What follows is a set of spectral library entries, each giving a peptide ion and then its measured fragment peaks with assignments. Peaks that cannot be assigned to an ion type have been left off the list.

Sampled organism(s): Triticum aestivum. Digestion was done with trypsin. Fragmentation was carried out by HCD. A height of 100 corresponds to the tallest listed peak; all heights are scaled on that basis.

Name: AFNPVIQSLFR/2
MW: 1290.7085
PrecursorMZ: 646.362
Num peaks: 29
120.081 74 imm. F
158.094 2 y1-NH3
169.134 20 int. PV-CO
173.129 3 int. SL-CO
175.120 19 y1
183.114 3 int. SL-H2O
191.119 56 a2
197.129 18 int. PV
201.124 5 int. SL
212.105 5 int. NP
219.114 32 b2
262.120 11 int. FN
305.163 3 a3
310.214 4 int. PVI
311.175 8 int. NPV
322.189 4 y2
333.157 7 b3
435.274 7 y3
438.273 2 int. PVIQ
480.289 13 y8^2
512.257 3 b5-NH3
522.305 14 y4
633.341 5 y5-NH3
650.365 30 y5
763.449 58 y6
862.517 20 y7
942.540 3 y8-NH3
959.570 100 y8
1073.614 19 y9
Reliability: 99%

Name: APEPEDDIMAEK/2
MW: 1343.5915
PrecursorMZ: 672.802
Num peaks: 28
129.102 40 y1-H2O
130.087 18 y1-NH3
141.103 64 a2
147.113 29 y1
169.097 67 b2
199.108 39 int. PE-CO
209.092 7 int. PE-H2O
227.103 46 int. PE
258.146 10 y2-H2O
270.146 5 a3
276.155 10 y2
280.131 6 b3-H2O
298.140 21 b3
342.130 8 int. PED
347.193 16 y3
457.156 22 int. PEDD
478.236 21 y4
524.238 41 b5
570.242 14 int. PEDDI
591.320 12 y5
637.286 5 y11^2
706.349 11 y6
821.372 19 y7
932.412 5 y8-H2O
950.412 14 y8
1047.468 100 y9
1158.506 10 y10-H2O
1176.508 14 y10
Reliability: 99%

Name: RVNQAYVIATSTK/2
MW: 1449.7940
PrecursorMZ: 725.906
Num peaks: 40
129.103 48 y1-H2O
130.087 27 y1-NH3
136.076 23 imm. Y
147.113 54 y1
185.129 6 int. IA
230.150 13 y2-H2O
248.161 47 y2
317.183 5 y3-H2O
335.194 40 y3
366.693 18 b6^2
416.228 37 b7^2
436.241 33 y4
472.771 18 b8^2
489.267 6 y5-H2O
498.280 5 b4
507.278 30 y5
569.315 16 b5
620.362 15 y6
704.387 10 a6
716.901 23 parent-H2O^2
717.396 30 parent-NH3^2
732.381 42 b6
803.456 20 a7
814.425 10 b7-NH3
831.449 100 b7
916.538 26 a8
927.505 5 b8-NH3
944.534 50 b8
953.527 5 y9
987.576 20 a9
1015.570 47 b9
1088.617 17 a10
1116.620 25 b10
1175.656 17 a11
1177.620 6 y11-H2O
1185.642 10 b11-H2O
1186.631 6 b11-NH3
1203.658 19 b11
1276.698 15 y12-H2O
1304.704 12 b12
Reliability: 99%

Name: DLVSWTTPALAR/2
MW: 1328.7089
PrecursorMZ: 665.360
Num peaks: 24
141.102 6 int. PA-CO
159.092 26 imm. W
159.112 4 int. VS-CO
169.098 7 int. PA
175.119 24 y1
187.108 14 int. VS
201.124 100 a2
229.119 97 b2
246.124 7 int. SW-CO
274.120 7 int. SW
282.182 6 int. PAL
305.688 3 y6-H2O^2
328.187 16 b3
397.211 8 b4-H2O
415.223 6 b4
510.306 8 y5-NH3
527.331 38 y5
611.357 3 y6-NH3
628.380 28 y6
729.428 70 y7
915.509 38 y8
984.528 7 y9-H2O
1002.538 89 y9
1101.609 10 y10
Reliability: 99%